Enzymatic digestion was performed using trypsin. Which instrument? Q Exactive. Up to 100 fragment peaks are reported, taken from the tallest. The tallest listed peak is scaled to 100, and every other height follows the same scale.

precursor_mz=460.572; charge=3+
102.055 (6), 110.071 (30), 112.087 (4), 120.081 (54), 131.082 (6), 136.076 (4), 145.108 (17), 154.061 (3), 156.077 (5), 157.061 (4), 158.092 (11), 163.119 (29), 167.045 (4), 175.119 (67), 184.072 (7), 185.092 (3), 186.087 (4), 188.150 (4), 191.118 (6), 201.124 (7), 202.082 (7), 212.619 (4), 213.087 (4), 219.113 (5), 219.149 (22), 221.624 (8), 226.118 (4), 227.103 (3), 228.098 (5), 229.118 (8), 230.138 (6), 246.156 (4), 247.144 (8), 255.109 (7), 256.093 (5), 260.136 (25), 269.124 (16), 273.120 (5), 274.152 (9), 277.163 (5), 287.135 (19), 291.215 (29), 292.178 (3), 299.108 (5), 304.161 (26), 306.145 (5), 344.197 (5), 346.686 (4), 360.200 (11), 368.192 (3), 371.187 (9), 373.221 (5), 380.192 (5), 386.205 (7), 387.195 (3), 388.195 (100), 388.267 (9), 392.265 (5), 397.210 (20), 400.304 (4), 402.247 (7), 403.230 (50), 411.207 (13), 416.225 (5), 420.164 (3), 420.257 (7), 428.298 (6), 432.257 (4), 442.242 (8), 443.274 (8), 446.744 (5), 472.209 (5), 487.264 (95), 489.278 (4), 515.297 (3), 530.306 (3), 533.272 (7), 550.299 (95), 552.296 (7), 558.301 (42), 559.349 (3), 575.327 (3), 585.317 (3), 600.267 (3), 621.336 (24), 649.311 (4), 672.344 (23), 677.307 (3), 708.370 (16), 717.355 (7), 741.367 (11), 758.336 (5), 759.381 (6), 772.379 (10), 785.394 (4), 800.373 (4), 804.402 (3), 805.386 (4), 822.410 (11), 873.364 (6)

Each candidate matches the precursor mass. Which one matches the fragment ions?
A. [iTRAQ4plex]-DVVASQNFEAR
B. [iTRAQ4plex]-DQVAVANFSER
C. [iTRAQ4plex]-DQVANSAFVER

It is C, [iTRAQ4plex]-DQVANSAFVER. b and y ions that find a matching peak: 3 for A, 7 for B and 13 for C.

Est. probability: 99%
Peaks accounted for:
  388.195 b2
  487.264 b3
  550.299 y4
  175.119 y1
  120.081 F immonium
  403.230 y3
  558.301 b4
  304.161 y2
  260.136 b1
  621.336 y5
  672.344 b5
  219.149 int. FV-CO
  287.135 y2-NH3
  145.108 cleaved tag
  708.370 y6
  158.092 y1-NH3
  822.410 y7
  360.200 a2
  741.367 b6-H2O
  229.118 int. VE
  247.144 int. FV
  201.124 int. VE-CO
  184.072 int. NS-H2O
  255.109 int. ANS-H2O
  533.272 y4-NH3
  202.082 int. NS
  386.205 y3-NH3
  759.381 b6
  102.055 E immonium
  191.118 int. AF-CO
  219.113 int. AF
  306.145 int. SAF
  273.120 int. ANS
  805.386 y7-NH3
  186.087 int. AN
  112.087 R-NH3 immonium
  530.306 a4
  804.402 y7-H2O